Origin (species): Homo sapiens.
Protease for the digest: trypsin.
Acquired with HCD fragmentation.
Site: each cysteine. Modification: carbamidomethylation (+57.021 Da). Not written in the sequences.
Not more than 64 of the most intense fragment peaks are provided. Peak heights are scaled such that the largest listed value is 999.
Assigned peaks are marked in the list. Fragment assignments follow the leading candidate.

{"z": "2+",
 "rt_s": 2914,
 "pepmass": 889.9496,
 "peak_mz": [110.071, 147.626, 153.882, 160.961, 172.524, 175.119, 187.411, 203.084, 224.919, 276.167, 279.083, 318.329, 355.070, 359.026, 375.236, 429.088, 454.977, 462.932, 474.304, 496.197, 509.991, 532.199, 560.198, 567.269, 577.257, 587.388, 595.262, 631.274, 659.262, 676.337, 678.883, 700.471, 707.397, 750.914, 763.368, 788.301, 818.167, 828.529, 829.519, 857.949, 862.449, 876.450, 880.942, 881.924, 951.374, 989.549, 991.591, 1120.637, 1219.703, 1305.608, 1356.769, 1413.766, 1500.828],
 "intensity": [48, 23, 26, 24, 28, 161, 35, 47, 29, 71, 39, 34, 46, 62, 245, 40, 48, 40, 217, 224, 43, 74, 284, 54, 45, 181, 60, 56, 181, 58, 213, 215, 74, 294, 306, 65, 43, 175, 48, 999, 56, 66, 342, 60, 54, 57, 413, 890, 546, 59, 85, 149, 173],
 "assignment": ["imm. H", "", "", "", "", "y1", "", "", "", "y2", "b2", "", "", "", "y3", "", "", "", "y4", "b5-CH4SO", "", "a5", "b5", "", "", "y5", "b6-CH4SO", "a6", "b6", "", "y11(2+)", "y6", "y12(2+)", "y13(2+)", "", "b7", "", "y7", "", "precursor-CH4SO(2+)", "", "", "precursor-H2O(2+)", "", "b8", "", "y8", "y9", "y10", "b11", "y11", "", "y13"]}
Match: MM[Oxidation]SGHVEYQILVVTR 0.65; alternatively M[Oxidation]MSGHVEYQILVVTR 0.35
The doubt is over which residue is modified.